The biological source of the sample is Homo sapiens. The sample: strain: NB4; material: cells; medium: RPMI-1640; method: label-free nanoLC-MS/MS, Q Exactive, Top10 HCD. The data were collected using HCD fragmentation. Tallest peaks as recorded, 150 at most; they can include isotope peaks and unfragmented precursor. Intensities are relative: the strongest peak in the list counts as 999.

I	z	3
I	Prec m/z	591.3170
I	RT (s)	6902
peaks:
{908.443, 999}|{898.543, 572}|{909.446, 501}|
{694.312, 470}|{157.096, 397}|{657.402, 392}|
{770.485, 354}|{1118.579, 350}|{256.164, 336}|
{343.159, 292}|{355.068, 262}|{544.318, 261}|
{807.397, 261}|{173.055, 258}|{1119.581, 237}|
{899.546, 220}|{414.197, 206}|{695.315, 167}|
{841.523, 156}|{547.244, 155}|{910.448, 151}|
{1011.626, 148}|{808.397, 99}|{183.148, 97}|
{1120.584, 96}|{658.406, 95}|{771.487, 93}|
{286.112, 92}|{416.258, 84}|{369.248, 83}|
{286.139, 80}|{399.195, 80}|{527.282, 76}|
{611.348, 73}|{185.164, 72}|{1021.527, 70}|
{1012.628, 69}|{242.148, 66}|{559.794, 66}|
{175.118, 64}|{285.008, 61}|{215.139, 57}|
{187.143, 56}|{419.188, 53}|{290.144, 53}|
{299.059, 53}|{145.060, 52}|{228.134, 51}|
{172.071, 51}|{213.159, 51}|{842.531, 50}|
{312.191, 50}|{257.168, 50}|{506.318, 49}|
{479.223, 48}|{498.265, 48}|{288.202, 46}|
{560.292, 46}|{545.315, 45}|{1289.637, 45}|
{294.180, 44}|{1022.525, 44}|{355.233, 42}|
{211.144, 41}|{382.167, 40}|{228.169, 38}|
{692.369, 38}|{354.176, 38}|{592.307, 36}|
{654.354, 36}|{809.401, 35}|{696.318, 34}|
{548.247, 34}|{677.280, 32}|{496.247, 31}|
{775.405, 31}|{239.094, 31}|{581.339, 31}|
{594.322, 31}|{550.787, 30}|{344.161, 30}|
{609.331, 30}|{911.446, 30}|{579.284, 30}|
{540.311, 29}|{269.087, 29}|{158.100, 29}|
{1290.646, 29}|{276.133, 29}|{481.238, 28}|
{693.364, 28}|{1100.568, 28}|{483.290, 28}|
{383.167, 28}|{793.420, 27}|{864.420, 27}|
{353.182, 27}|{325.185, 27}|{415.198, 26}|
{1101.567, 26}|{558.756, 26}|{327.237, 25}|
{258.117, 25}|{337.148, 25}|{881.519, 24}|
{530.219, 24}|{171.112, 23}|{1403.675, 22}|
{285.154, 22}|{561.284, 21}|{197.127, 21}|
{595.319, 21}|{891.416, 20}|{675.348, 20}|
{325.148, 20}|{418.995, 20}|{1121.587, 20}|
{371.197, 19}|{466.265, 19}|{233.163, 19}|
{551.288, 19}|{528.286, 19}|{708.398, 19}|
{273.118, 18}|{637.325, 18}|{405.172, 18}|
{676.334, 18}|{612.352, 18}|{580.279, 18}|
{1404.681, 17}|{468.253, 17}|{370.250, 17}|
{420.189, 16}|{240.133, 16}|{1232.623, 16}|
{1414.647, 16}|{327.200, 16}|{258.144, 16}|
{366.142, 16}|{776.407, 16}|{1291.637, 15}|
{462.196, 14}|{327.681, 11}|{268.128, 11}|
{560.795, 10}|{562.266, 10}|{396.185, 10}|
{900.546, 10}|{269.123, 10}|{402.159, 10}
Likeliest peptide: [Carbamyl]-LVINGNPITIFQERD [almost certain, 99%]
Modifications: carbamylation on the N-terminus | Chemical formula: C78H126N22O25 | Mass error: +1.5 ppm | Share of listed intensity explained: 54% | Bond coverage: 13 of 14 | Organism: Homo sapiens | Observed mass: 1770.929 Da | Order not shown by the fragments: R14-D15
Interpreted peaks: 290.144 y2; 419.188 y3; 547.244 y4; 694.312 y5; 807.397 y6; 908.443 y7; 1021.527 y8; 1118.579 y9; 559.794 y9^2+; 1232.623 y10; 1289.637 y11; 1403.675 y12; 157.096 b1; 256.164 b2; 369.248 b3; 483.290 b4; 540.311 b5; 654.354 b6; 273.118 y2-NH3; 402.159 y3-NH3; 530.219 y4-NH3; 677.280 y5-NH3; 891.416 y7-NH3; 1100.568 y9-H2O; 550.787 y9-H2O^2+; 466.265 b4-NH3; 637.325 b6-NH3; 228.169 a2; 172.071 internal-NG; 183.148 internal-PI-CO; 185.164 internal-VI-CO; 187.143 internal-IT-CO; 197.127 internal-IT-H2O; 211.144 internal-PI; 213.159 internal-VI; 215.139 internal-IT; 228.134 internal-IN; 269.123 internal-GNP; 276.133 internal-FQ; 285.154 internal-ING; 286.112 internal-NGN; 294.180 internal-PIT-H2O; 312.191 internal-PIT; 325.185 internal-NPI; 327.200 internal-VIN; 383.167 internal-NGNP; 399.195 internal-INGN; 405.172 internal-FQE; 158.100 b1 iso1; 257.168 b2 iso1; 370.250 b3 iso1; 420.189 y3 iso1; 548.247 y4 iso1; 551.288 y9-H2O^2+ iso1; 560.292 y9^2+ iso1; 560.795 y9^2+ iso2; 695.315 y5 iso1; 696.318 y5 iso2; 808.397 y6 iso1; 809.401 y6 iso2; 909.446 y7 iso1; 910.448 y7 iso2; 911.446 y7 iso3; 1022.525 y8 iso1; 1101.567 y9-H2O iso1; 1119.581 y9 iso1; 1120.584 y9 iso2; 1121.587 y9 iso3; 1290.646 y11 iso1; 1404.681 y12 iso1